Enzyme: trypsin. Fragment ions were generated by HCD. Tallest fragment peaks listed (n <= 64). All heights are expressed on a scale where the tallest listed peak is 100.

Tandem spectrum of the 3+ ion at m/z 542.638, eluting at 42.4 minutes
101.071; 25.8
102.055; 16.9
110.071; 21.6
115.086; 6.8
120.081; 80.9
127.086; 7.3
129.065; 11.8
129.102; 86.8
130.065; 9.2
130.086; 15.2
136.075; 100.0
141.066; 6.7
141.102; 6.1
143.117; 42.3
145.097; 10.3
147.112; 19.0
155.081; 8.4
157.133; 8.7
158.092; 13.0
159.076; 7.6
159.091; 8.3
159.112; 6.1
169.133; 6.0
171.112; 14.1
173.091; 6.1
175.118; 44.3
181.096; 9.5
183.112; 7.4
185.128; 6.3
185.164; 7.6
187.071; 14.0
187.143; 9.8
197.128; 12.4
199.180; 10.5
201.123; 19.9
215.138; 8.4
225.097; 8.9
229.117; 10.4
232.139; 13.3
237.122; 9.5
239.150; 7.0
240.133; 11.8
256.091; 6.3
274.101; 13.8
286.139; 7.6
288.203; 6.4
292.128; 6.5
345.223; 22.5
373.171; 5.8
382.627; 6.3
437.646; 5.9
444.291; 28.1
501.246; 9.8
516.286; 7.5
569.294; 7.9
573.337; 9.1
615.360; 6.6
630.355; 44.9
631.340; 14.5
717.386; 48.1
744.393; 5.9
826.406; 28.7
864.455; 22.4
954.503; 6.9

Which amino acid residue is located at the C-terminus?
The residue is arginine (R).

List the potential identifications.
KKLTYQFSGEVLGR
Chance of being right: 0.99

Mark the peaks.
101.07 = Imm-Q | 102.06 = Imm-E | 120.08 = Imm-F | 129.10 = b2^2+ | 136.08 = Imm-Y | 143.12 = int. LG-CO | 158.09 = y1-NH3 | 159.08 = int. GE-CO | 171.11 = int. LG | 175.12 = y1 | 187.07 = int. GE | 187.14 = int. LT-CO | 197.13 = int. LT-H2O | 201.12 = int. EV-CO | 215.14 = int. LT | 229.12 = int. EV | 232.14 = y2 | 256.09 = int. SGE-H2O | 274.10 = int. SGE | 286.14 = int. GEV | 292.13 = int. YQ | 345.22 = y3 | 373.17 = int. SGEV | 444.29 = y4 | 573.34 = y5 | 630.36 = y6 | 717.39 = y7 | 864.46 = y8